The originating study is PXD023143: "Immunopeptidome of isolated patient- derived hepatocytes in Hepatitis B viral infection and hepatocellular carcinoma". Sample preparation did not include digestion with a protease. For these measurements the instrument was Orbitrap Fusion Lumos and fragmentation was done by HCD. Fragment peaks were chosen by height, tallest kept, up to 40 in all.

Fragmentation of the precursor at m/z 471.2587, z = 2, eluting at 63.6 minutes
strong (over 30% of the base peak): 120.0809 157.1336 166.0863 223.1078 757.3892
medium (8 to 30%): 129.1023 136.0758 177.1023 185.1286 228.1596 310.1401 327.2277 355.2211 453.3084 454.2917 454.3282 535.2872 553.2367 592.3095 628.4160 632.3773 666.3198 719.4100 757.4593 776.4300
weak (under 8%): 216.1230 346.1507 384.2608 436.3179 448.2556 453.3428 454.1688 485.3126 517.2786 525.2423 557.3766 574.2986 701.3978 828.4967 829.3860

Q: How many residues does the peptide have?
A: The peptide has 9 residues.

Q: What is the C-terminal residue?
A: The residue is phenylalanine (F).

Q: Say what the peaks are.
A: 166.0863 -> y1 | 120.0809 -> Imm-F | 223.1078 -> y2 | 157.1336 -> a2 | 757.3892 -> y7 | 185.1286 -> b2 | 310.1401 -> y3 | 776.4300 -> b8 | 719.4100 -> b7 | 632.3773 -> b6 | 701.3978 -> b7-H2O | 485.3126 -> b5 | 384.2608 -> b4 | 448.2556 -> int(KATF)

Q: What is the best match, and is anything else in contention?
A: ALKATFSGF - 99%